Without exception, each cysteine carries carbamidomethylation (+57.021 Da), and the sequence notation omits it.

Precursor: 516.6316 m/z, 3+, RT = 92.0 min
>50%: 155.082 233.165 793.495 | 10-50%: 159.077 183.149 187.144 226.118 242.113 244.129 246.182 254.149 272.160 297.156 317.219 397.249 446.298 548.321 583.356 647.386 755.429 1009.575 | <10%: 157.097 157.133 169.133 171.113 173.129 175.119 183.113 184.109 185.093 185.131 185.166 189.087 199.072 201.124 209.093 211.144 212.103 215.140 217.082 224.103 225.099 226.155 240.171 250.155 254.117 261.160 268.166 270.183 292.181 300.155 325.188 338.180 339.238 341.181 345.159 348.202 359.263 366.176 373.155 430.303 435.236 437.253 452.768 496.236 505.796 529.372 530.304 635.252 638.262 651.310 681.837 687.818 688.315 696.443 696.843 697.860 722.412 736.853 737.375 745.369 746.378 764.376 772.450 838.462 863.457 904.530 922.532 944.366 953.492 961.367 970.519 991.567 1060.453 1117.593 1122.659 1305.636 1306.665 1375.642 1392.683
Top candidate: GPLGTLSQ[Deamidated]PIHSLVK
P(correct): 0.99
Modifications: deamidation on Q8; Formula: C70H118N18O21; Precursor error: +0.7 ppm; Intensity explained: 44%; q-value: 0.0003; Source protein: Large ribosomal subunit protein uL6 (rplF, Q1LI52); Neutral mass: 1546.873 Da
Peak assignments: 246.182 = y(2); 359.263 = y(3); 446.298 = y(4); 583.356 = y(5); 292.181 = y(5)^2; 696.443 = y(6); 793.495 = y(7); 397.249 = y(7)^2; 922.532 = y(8); 1009.575 = y(9); 1122.659 = y(10); 155.082 = b(2); 268.166 = b(3); 325.188 = b(4); 215.140 = y(4)-NH3^2; 904.530 = y(8)-H2O; 452.768 = y(8)-H2O^2; 991.567 = y(9)-H2O; 250.155 = b(3)-H2O; 737.375 = b(8)-H2O; 240.171 = a(3); 254.149 = internal LGT-H2O; 272.160 = internal LGT; 338.180 = internal IHS; 348.202 = internal PIH; 435.236 = internal PIHS; 437.253 = internal HSLV; 548.321 = internal PIHSL; 647.386 = internal PIHSLV

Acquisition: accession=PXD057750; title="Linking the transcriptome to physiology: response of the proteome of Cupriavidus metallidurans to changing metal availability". The sample originates from Cupriavidus metallidurans CH34. Protein cleavage by trypsin. Mass spectrometer: Orbitrap Exploris 480. Fragmentation method: HCD.